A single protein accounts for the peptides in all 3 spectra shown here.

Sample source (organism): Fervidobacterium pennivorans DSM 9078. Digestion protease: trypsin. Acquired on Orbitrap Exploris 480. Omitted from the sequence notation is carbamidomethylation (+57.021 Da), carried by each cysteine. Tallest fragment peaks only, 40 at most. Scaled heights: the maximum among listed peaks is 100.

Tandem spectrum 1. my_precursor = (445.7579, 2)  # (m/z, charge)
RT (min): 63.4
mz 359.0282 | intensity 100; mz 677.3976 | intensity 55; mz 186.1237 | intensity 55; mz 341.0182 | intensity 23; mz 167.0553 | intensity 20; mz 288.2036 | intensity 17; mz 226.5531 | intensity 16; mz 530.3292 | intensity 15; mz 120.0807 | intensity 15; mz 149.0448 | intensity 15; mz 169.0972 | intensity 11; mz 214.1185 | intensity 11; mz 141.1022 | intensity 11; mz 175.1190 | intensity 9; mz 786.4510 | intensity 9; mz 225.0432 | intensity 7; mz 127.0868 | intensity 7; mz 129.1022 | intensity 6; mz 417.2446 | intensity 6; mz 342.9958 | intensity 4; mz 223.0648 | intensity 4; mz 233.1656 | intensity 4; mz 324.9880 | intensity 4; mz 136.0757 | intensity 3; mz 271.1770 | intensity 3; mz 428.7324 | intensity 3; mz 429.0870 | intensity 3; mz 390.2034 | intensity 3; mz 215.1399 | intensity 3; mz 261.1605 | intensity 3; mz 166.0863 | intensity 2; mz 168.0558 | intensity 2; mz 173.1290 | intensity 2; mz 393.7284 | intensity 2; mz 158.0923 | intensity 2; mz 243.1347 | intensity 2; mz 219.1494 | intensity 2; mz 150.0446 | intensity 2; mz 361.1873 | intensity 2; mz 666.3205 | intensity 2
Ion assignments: 120.0807 -> immonium F | 158.0923 -> y1-NH3 | 175.1190 -> y1 | 186.1237 -> a2 | 214.1185 -> b2 | 215.1399 -> internal LE-CO | 233.1656 -> internal FL-CO | 243.1347 -> internal LE | 261.1605 -> internal FL | 271.1770 -> y2-NH3 | 288.2036 -> y2 | 361.1873 -> b3 | 390.2034 -> internal FLE | 417.2446 -> y3 | 530.3292 -> y4 | 677.3976 -> y5
Possible identities: {"NVFLEIR": "99%"}

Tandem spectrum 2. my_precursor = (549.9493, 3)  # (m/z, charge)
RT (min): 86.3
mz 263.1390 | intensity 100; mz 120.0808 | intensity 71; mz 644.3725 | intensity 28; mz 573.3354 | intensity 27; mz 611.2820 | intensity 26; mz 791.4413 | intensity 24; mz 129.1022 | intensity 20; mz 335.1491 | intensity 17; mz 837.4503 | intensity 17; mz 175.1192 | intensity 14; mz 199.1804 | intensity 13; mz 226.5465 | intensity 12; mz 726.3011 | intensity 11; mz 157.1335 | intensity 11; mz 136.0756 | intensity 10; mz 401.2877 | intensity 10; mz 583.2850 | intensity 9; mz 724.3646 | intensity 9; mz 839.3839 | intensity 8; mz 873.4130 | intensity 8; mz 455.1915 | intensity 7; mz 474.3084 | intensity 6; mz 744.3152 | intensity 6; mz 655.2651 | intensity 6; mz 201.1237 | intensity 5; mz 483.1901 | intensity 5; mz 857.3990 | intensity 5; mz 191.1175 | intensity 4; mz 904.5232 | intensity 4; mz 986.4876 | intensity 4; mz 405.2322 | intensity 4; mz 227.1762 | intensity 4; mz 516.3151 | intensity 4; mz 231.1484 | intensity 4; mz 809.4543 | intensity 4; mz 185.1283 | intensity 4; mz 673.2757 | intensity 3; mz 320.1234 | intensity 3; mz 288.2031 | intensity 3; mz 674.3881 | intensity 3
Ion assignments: 120.0808 -> immonium F | 157.1335 -> internal AL-CO | 175.1192 -> y1 | 185.1283 -> internal AL | 199.1804 -> internal LL-CO | 227.1762 -> internal LL | 288.2031 -> y2 | 401.2877 -> y3 | 455.1915 -> b6-H2O | 516.3151 -> y4 | 573.3354 -> y5 | 644.3725 -> y6 | 655.2651 -> b8-H2O | 673.2757 -> b8 | 726.3011 -> b9-H2O | 744.3152 -> b9 | 791.4413 -> y7 | 839.3839 -> b10-H2O | 857.3990 -> b10 | 904.5232 -> y8
Possible identities: {"AGTGGEEAALFAGDLLR": "99%"}

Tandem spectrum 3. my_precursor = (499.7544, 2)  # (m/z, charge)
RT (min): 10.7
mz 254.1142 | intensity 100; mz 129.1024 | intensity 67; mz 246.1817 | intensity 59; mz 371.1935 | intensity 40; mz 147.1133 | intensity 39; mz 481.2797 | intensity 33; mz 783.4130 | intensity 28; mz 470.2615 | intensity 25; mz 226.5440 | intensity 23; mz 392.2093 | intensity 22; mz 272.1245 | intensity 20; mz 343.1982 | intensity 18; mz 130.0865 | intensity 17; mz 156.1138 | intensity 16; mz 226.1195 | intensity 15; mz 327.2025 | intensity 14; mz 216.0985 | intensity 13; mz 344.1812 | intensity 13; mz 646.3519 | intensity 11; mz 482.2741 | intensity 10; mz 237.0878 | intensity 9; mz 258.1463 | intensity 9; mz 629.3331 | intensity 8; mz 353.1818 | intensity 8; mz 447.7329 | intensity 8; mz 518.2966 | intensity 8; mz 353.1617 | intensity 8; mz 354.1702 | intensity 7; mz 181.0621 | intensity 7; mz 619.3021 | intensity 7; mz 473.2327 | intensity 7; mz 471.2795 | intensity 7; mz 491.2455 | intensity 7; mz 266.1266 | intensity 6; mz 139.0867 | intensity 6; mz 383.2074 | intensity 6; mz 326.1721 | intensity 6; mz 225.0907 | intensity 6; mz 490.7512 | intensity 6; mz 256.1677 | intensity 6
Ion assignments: 129.1024 -> y1-H2O | 130.0865 -> y1-NH3 | 147.1133 -> y1 | 216.0985 -> b2 | 258.1463 -> y2-H2O | 353.1617 -> b3 | 353.1818 -> b6-H2O++ | 383.2074 -> y6-H2O++ | 392.2093 -> y6++ | 447.7329 -> y7-NH3++ | 490.7512 -> p-H2O++ | 491.2455 -> p-NH3++ | 518.2966 -> y4 | 629.3331 -> y5-NH3 | 646.3519 -> y5 | 783.4130 -> y6
Possible identities: {"SQHQNKEK": "99%"}

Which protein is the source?
Peptide chain release factor 1 (prfA, H9UBF6).

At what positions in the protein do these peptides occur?
NVFLEIR (96-102), AGTGGEEAALFAGDLLR (103-119), SQHQNKEK (247-254).

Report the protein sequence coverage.
32 out of 349 residues (9%).